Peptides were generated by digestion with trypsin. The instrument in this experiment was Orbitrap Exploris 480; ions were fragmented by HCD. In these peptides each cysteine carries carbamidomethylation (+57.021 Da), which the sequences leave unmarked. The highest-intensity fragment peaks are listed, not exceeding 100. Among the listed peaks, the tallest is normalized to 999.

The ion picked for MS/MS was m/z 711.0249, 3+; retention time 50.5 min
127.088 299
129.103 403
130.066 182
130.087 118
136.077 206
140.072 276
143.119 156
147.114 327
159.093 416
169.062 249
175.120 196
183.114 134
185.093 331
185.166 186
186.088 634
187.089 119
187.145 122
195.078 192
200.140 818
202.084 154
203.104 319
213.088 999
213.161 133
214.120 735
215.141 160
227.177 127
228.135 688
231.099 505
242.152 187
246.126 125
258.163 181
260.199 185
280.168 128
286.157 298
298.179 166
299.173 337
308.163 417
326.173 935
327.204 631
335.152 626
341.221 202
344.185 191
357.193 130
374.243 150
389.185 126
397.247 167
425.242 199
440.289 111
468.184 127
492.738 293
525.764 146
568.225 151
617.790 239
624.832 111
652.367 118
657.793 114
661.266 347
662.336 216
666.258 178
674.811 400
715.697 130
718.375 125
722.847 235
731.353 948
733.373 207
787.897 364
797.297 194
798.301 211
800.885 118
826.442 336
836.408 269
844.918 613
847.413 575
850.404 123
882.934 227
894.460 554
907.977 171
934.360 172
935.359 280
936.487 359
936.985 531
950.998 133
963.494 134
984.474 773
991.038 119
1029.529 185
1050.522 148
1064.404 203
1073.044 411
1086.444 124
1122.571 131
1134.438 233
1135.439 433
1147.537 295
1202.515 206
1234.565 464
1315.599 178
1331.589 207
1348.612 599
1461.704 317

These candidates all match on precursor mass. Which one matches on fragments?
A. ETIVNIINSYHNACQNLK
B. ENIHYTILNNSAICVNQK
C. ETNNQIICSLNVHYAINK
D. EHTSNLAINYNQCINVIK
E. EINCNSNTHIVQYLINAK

A. b and y ion matches: 21 for A, 2 for B, 4 for C, 2 for D and 2 for E.

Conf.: high
Ions assigned: {"y1-H2O": 129.10, "y1-NH3": 130.09, "Y immonium": 136.08, "y1": 147.11, "internal IV-CO": 185.17, "internal NA": 186.09, "internal TI-CO": 187.15, "internal NI-CO": 200.14, "internal NS": 202.08, "a2": 203.10, "b2-H2O": 213.09, "internal IV": 213.16, "internal VN": 214.12, "internal TI": 215.14, "internal II": 227.18, "internal NI": 228.14, "b2": 231.10, "y2": 260.20, "b3-H2O": 326.17, "internal IVN": 327.20, "internal NII": 341.22, "b3": 344.19, "y3": 374.24, "b4-H2O": 425.24, "internal IVNI": 440.29, "y8++": 492.74, "y10++": 617.79, "b6-H2O": 652.37, "y5": 662.34, "y11++": 674.81, "y12-NH3++": 722.85, "y12++": 731.35, "y6": 733.37, "y13++": 787.90, "y14-NH3++": 836.41, "y14++": 844.92, "y7": 847.41, "y15++": 894.46, "y16++": 951.00, "y8": 984.47, "y9": 1147.54, "y10": 1234.57, "y11-NH3": 1331.59, "y11": 1348.61, "y12": 1461.70}